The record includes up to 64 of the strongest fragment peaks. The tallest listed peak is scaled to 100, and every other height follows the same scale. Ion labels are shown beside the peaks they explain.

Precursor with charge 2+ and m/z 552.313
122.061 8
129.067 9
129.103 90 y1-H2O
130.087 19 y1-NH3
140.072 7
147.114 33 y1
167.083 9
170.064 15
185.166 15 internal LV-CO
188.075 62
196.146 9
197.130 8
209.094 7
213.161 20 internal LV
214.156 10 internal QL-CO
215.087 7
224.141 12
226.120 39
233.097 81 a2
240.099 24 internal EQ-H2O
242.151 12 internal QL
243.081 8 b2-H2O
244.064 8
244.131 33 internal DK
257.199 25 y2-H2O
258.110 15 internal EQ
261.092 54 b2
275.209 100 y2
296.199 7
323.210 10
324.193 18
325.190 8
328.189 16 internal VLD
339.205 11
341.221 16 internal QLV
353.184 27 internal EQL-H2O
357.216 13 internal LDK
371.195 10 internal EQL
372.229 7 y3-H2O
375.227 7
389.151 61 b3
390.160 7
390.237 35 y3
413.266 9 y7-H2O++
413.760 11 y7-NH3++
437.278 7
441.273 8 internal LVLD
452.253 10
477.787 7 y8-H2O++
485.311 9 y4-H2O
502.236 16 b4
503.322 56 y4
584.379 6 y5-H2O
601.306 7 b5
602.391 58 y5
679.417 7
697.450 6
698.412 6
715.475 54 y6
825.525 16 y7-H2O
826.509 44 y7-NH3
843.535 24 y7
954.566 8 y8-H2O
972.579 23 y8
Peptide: MEQLVLDKK (high)
Mods: none; Chemical formula: C48H86N12O15S; Explained intensity: 78%; Bonds covered: 8 of 8; Protein's organism: Homo sapiens; Precursor neutral mass: 1102.611 Da; Residues the ladder does not order: none

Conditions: The sample is from Homo sapiens. The data were collected using HCD fragmentation.